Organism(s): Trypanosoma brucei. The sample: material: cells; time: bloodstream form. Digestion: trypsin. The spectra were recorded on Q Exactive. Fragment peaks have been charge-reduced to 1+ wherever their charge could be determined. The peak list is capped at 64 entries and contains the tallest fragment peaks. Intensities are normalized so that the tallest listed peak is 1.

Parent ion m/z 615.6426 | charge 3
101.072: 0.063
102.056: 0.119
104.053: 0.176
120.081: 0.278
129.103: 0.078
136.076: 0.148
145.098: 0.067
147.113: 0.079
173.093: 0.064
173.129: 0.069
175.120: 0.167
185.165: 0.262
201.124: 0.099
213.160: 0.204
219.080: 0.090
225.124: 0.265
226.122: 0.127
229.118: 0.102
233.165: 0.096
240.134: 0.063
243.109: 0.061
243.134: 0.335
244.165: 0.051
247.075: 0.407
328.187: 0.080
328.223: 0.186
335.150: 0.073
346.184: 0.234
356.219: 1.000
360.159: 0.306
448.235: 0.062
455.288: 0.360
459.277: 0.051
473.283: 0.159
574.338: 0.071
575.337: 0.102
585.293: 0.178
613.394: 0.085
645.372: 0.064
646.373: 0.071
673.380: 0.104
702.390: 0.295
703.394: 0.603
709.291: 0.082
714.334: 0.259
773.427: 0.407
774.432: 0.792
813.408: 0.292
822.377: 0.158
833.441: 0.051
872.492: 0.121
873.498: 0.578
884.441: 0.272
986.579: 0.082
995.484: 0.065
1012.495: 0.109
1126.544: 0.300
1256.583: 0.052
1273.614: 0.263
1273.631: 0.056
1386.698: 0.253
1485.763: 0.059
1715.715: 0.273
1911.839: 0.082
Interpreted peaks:
  175.12 y1 +R
  335.15 y2 +C[Carbamidomethyl]
  448.24 y3 +L
  585.29 y4 +H
  714.33 y5 +E
  813.41 y6 +V
  884.44 y7 +A
  1012.50 y8 +Q
  1126.54 y9 +N
  1273.61 y10 +F
  1386.70 y11 +L
  1485.76 y12 +V
  247.08 b2 +MD
  360.16 b3 +L
  1256.58 y10-NH3
  219.08 a2
  328.19 int DLV
  101.07 immonium Q
  102.06 immonium E
  104.05 immonium M
  120.08 immonium F
Assignment: MDLVLFNQAVEHLC[Carbamidomethyl]R
Conf.: 0.99
Formula: C80H129N23O23S2
Calculated mass: 1843.9073 Da
Error: -0.7 ppm
Share of listed intensity explained: 32%
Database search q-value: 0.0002
Protein: Dynein heavy chain, putative (Tb11.02.0760, Q386I6)
Species: Trypanosoma brucei
Measured neutral mass: 1843.906 Da